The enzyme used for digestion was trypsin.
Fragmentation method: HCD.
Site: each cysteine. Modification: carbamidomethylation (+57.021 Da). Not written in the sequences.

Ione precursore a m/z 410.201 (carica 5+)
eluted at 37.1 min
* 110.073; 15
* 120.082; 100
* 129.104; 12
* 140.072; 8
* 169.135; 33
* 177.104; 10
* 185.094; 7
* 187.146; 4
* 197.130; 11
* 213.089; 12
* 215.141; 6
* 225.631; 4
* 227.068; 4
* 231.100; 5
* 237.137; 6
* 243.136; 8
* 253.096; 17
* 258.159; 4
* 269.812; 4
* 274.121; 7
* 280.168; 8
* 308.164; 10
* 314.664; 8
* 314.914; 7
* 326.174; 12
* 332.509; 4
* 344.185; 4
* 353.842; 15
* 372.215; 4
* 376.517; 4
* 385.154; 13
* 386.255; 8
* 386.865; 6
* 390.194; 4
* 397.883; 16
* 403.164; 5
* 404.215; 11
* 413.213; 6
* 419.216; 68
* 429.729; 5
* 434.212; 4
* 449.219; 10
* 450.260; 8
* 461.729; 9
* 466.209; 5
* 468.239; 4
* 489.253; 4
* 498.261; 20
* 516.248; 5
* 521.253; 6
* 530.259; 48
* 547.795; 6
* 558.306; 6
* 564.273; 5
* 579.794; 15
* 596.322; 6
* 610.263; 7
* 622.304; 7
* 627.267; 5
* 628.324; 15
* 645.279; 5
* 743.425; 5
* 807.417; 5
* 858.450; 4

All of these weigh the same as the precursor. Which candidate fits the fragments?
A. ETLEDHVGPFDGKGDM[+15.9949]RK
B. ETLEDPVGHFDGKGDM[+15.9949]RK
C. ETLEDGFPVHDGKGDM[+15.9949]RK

C fits best. Number of matched b and y ions: 8 for A, 8 for B and 16 for C.

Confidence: almost certain, 99%
Identified fragments:
- 120.082: immonium F
- 419.216: y11(3+)
- 530.259: y9(2+)
- 169.135: internal PV-CO
- 498.261: y9-CH4SO(2+)
- 253.096: internal HD
- 353.842: y9(3+)
- 110.073: immonium H
- 579.794: y10(2+)
- 628.324: y11(2+)
- 213.089: b2-H2O
- 326.174: b3-H2O
- 129.104: y1-H2O
- 404.215: y7(2+)
- 197.130: internal PV
- 449.219: internal PVHD
- 461.729: y8(2+)
- 243.136: internal LE
- 386.255: y3-CH4SO
- 622.304: y5
- 237.137: internal VH
- 596.322: y11-CH4SO(2+)
- 558.306: y5-CH4SO
- 386.865: y10(3+)
- 521.253: y9-H2O(2+)
- 547.795: y10-CH4SO(2+)
- 215.141: internal TL
- 807.417: y7
- 645.279: b6
- 429.729: y8-CH4SO(2+)
- 231.100: b2
- 743.425: y7-CH4SO
- 627.267: b6-H2O
- 269.812: y7(3+)
- 225.631: y3(2+)
- 187.146: internal TL-CO
- 468.239: y12(3+)
- 344.185: b3
- 372.215: y7-CH4SO(2+)
- 858.450: y8-CH4SO